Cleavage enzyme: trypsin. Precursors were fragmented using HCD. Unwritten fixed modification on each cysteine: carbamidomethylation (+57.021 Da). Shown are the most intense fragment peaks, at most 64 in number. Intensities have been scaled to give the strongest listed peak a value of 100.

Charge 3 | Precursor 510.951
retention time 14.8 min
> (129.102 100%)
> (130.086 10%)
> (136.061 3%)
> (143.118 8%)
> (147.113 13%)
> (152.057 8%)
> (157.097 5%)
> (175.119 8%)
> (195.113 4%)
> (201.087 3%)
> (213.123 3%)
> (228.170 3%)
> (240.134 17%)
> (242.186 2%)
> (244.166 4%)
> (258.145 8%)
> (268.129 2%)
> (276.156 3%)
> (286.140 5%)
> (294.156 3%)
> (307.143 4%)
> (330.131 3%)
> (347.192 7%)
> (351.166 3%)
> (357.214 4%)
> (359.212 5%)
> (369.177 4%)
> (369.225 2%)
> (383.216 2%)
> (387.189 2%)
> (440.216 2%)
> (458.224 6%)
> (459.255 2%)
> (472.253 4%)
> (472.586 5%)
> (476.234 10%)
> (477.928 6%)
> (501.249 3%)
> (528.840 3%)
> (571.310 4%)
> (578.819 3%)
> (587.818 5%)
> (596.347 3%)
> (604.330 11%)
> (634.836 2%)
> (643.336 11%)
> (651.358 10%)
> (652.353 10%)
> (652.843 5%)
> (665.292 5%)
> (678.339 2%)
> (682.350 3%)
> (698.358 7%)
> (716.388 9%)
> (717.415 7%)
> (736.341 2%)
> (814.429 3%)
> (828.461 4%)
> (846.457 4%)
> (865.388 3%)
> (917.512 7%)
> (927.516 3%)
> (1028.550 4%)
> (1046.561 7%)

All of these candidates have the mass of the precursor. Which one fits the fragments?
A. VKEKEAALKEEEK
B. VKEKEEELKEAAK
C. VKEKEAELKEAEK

Answer: C
Matched b and y ions by option: 10 for A, 8 for B and 15 for C.

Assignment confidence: firm, 99%
Identified fragments: {"147.113": "y1", "276.156": "y2", "347.192": "y3", "476.234": "y4", "604.330": "y5", "717.415": "y6", "359.212": "y6++", "846.457": "y7", "459.255": "y8++", "587.818": "y10++", "716.388": "y12++", "477.928": "y12+++", "228.170": "b2", "357.214": "b3", "814.429": "b7", "927.516": "b8", "129.102": "y1-H2O", "130.086": "y1-NH3", "258.145": "y2-H2O", "458.224": "y4-H2O", "294.156": "y5-NH3++", "578.819": "y10-H2O++", "643.336": "y11-H2O++", "330.131": "internal EAE", "369.177": "internal EKE-H2O", "387.189": "internal EKE"}